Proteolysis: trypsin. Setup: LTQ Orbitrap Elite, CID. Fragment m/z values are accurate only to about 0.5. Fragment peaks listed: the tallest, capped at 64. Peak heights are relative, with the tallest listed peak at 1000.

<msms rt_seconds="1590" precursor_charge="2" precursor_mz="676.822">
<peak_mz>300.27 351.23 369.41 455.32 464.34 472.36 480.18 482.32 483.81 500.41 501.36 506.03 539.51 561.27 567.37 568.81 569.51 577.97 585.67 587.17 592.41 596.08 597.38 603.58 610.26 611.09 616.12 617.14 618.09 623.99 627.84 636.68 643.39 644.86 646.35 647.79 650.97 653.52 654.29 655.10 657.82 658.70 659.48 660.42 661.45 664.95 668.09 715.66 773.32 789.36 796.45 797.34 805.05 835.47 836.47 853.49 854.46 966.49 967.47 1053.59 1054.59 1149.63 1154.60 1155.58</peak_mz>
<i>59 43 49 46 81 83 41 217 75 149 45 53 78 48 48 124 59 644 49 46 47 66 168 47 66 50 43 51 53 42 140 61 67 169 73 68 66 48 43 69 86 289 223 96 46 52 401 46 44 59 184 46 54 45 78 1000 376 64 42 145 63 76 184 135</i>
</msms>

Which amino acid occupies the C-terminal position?
Residue: lysine (K).

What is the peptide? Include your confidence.
VVTSIGDNSEM[Oxidation]GK 99%

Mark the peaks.
300.27 = b3+, 351.23 = y3+, 369.41 = b4-H2O+, 472.36 = a5+, 480.18 = y4+, 482.32 = b5-H2O+, 483.81 = y9++, 500.41 = b5+, 501.36 = b5+ iso1, 539.51 = b6-H2O+, 567.37 = y5+, 568.81 = y11-H2O++, 577.97 = y11++, 668.09 = prec-H2O++, 796.45 = y7+, 797.34 = y7+ iso1, 835.47 = y8-H2O+, 836.47 = y8-NH3+, 853.49 = y8+, 854.46 = y8+ iso1, 966.49 = y9+, 967.47 = y9+ iso1, 1053.59 = y10+, 1054.59 = y10+ iso1, 1149.63 = b11+, 1154.60 = y11+, 1155.58 = y11+ iso1

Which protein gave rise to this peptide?
P-type Ca(2+) transporter (BN1095_260025, A0A069A961), residues 230 to 242; number of other genes with the same peptide: 3.

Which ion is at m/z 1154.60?
What appears at m/z 1154.60 is y11+, namely the last 11 residues (TSIGDNSEMGK), charge 1+.